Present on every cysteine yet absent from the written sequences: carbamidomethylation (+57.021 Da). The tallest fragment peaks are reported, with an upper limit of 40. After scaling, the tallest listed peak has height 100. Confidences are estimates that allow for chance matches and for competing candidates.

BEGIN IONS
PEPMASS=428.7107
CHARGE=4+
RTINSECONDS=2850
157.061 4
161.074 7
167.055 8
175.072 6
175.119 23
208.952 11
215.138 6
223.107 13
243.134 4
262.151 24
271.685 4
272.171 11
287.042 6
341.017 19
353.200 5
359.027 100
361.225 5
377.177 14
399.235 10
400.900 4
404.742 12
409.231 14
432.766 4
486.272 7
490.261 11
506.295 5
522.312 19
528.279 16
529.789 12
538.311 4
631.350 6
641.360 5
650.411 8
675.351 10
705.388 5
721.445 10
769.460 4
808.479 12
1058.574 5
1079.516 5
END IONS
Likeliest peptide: SSGMSGFSYSAKIHPR
Reliability: high
Calculated monoisotopic mass: 1710.8148 Da
Intensity explained: 34%
Observed mass: 1710.814 Da
Specificity: one end was not made by the enzyme
Order not shown by the fragments: G3-M4, S5-F7
Peak labels: b2-H2O at 157.061, b2 at 175.072, y1 at 175.119, y2 at 272.171, y6^2 at 361.225, y7^2 at 404.742, y3 at 409.231, y8^2 at 486.272, y4 at 522.312, y9^2 at 529.789, y5 at 650.411, y12^2 at 675.351, y6 at 721.445, y7 at 808.479, y9 at 1058.574

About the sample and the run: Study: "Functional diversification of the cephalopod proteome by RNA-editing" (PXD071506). The study's record names Homo sapiens and Doryteuthis pealeii. The study examines how extensive ADAR-mediated RNA editing (protein recoding) in the squid Doryteuthis pealeii reshapes the proteome, covering protein abundance, stability, subcellular localization, post-translational modifications and enzyme activity. It uses multi-protease abundance proteomics, phosphoproteomics and solvent-shift assays, with follow-up functional work on edited variants of the E3 ligase MARCHF5. Enzyme used for proteolysis: trypsin. Fragmentation by HCD; spectra measured on Orbitrap Exploris 480.